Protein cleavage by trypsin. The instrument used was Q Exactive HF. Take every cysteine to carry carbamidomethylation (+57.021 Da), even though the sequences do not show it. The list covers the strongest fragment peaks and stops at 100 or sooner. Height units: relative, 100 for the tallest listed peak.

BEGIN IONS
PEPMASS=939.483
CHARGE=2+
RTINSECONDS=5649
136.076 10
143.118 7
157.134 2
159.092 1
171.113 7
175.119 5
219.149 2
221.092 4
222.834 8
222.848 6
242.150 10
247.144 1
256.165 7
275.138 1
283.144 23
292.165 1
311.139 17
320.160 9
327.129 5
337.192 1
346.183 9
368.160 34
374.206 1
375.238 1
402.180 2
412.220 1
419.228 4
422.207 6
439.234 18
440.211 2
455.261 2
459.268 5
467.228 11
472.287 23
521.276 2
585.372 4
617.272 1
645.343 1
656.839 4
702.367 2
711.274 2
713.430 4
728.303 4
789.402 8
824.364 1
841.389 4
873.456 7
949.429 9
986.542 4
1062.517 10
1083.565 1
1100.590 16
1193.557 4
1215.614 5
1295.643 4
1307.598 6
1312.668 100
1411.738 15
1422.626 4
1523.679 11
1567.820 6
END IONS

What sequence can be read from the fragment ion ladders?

With m/z 939.483 and charge 2+, the precursor has a neutral mass of 1876.951 Da.

Reading from the C-terminal end, the y series starts at water plus a proton (19.018):
y1 175.119: +156.101 = R
y3 375.238: +200.119 = a mass that would fit L/I + S, or T + V
y4 472.287: +97.049 = P
y5 585.372: +113.085 = L/I
y6 713.430: +128.058 = Q
y7 873.456: +160.026 = C(+57.02)
y8 986.542: +113.086 = L/I
y9 1100.590: +114.048 = N
y10 1215.614: +115.024 = D
y11 1312.668: +97.054 = P
y12 1411.738: +99.070 = V
y ion 1567.820: +156.082 = a mass that would fit R, or G + V
From: last y ion; to: whole peptide (MH+); difference: 310.14 = a mass that would fit F + Y

Reading the b ions from the N-terminus, with a proton (1.007) as the start:
b2 311.139: +310.132 = a mass that would fit F + Y
b3 368.160: +57.021 = G
b4 467.228: +99.068 = V

Combined: [310.132 Da]GVVPDNLCQLP[200.119 Da]R. These steps give only the mass of each gap. Read L as L or I.

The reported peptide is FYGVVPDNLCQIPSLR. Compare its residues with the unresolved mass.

310.132 Da is FY, whose residues add up to 310.132.
200.119 Da is SL, whose residues add up to 200.116.
Peptide mass: 1876.951 Da (calculated).

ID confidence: 99%
Peaks accounted for: 175.119 y1 | 375.238 y3 | 472.287 y4 | 585.372 y5 | 713.430 y6 | 873.456 y7 | 986.542 y8 | 1100.590 y9 | 1215.614 y10 | 1312.668 y11 | 656.839 y11^2+ | 1411.738 y12 | 1567.820 y14 | 311.139 b2 | 368.160 b3 | 467.228 b4 | 455.261 y4-NH3 | 1083.565 y9-NH3 | 1295.643 y11-NH3 | 645.343 b6-H2O | 283.144 a2 | 439.234 a4 | 221.092 internal YG | 242.150 internal QI | 256.165 internal GVV | 320.160 internal YGV | 327.129 internal PDN | 402.180 internal LCQ | 419.228 internal YGVV | 440.211 internal PDNL | 728.303 internal PDNLCQ | 136.076 imm. Y